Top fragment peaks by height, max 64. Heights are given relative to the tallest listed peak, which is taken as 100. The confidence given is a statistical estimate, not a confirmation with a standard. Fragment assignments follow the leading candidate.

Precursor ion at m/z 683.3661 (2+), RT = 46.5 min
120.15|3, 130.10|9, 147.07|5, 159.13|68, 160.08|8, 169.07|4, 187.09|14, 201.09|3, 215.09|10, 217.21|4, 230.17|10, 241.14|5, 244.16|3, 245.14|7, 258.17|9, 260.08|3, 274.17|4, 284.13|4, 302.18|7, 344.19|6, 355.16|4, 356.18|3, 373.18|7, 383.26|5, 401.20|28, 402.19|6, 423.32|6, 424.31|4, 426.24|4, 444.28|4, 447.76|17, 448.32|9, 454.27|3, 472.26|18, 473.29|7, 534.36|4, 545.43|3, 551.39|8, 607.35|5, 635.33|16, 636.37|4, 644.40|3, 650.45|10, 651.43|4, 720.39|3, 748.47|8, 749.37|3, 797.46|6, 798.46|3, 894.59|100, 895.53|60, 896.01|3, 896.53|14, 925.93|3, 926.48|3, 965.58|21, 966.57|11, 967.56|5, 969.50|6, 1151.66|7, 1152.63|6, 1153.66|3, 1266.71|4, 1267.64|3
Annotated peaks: y1 +K 147.07; y3 +YI 423.32; y5 +VQ 650.45; y7 +PF 894.59; y7(2+) 447.76; y8 +A 965.58; y9 +W 1151.66; y10 +D 1266.71; b2 +VD 215.09; b3 +W 401.20; b4 +A 472.26; y1-NH3 130.10; y4-NH3 534.36; b3-H2O 383.26; b4-H2O 454.27; b8-NH3 926.48; a2 187.09; a3 373.18; a4 444.28; imm F 120.15; imm W 159.13; b3 13C 402.19; b4 13C 473.29; y5 13C 651.43; y7 13C 895.53; y8 13C 966.57; y9 13C 1152.63; y10 13C 1267.64
Possible identities:
1. VDWAPFVQYIK, probability 0.99
Matched intensity: 69% | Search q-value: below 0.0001 | Protein's organism: Nitrosopumilus maritimus

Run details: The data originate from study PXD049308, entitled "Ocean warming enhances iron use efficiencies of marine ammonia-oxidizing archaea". Sample organism: Nitrosopumilus maritimus SCM1. Experimental condition: strain: SCM1; material: whole cells; medium: trace metal clean medium with 1 mM ammonia. The peptides result from digestion with trypsin. Mass spectrometer: Orbitrap Fusion. Low-resolution MS/MS; allow 0.5 m/z on fragment masses.